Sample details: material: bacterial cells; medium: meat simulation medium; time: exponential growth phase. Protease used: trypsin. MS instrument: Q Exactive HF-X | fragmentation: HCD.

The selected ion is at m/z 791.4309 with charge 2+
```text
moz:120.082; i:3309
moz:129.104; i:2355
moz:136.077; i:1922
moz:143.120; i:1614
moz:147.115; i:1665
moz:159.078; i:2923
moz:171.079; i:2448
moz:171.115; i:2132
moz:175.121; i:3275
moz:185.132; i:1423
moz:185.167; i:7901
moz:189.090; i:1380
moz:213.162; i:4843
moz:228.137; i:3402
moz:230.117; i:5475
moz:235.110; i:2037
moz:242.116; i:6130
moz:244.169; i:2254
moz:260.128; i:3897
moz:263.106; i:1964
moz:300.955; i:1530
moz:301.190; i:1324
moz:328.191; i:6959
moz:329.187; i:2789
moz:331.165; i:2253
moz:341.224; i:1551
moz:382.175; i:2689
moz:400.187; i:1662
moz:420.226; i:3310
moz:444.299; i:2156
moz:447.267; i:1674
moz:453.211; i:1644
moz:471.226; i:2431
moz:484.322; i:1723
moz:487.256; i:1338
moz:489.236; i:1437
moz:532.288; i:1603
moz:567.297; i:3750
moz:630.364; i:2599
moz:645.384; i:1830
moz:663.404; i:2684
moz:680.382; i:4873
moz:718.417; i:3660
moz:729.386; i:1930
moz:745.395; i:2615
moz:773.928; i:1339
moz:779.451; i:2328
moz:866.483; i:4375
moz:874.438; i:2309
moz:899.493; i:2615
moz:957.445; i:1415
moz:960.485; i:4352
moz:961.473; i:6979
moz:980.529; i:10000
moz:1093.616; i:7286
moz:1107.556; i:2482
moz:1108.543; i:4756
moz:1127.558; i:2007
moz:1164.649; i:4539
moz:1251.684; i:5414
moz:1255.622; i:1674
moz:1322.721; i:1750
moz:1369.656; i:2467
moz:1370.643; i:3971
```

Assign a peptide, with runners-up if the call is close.
TSAASALNSVLFSASR (prob. 0.99)

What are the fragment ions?
175.12: y1, 420.23: y4, 567.30: y5, 680.38: y6, 779.45: y7, 866.48: y8, 980.53: y9, 1093.62: y10, 1164.65: y11, 1251.68: y12, 1322.72: y13, 189.09: b2, 260.13: b3, 331.17: b4, 489.24: b6, 171.08: b2-H2O, 242.12: b3-H2O, 400.19: b5-H2O, 471.23: b6-H2O, 230.12: int(SAA), 447.27: int(SVLF), 120.08: imm(F)